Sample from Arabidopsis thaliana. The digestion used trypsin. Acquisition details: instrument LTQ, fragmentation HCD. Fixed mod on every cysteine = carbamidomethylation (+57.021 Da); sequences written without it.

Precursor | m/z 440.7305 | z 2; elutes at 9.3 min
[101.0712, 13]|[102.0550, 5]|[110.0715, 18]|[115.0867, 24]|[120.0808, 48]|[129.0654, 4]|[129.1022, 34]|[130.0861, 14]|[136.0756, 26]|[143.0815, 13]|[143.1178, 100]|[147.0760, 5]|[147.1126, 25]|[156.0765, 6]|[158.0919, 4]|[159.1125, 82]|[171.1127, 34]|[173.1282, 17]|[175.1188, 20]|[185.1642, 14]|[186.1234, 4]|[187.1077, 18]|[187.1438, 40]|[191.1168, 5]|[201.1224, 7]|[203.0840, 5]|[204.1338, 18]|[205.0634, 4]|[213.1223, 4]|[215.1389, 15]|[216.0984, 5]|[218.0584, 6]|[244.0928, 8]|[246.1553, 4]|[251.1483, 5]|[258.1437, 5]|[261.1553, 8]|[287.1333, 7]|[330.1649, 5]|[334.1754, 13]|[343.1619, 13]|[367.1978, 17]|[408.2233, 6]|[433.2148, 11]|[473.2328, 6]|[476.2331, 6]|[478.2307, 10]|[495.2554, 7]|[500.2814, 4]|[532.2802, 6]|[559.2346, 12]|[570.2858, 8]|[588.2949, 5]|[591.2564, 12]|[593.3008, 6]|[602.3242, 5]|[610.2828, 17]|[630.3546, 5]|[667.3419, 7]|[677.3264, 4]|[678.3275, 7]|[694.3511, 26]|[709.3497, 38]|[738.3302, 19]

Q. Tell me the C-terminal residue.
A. Lysine, i.e. K.

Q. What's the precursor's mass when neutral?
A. From (m/z − 1.00728) × 2 we get 879.446 Da.

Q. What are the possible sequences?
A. SVTGQFNK (strong) or AVVDQYGK via the M+1 peak (very weak)

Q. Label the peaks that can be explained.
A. 101.0712 -> imm(Q), 120.0808 -> imm(F), 129.1022 -> y1-H2O+, 130.0861 -> y1-NH3+, 147.1126 -> y1+, 159.1125 -> a2+, 187.1077 -> b2+, 258.1437 -> internal VTG, 261.1553 -> y2+, 287.1333 -> internal TGQ, 408.2233 -> y3+, 473.2328 -> b5+, 593.3008 -> y5+, 677.3264 -> y6-NH3+, 694.3511 -> y6+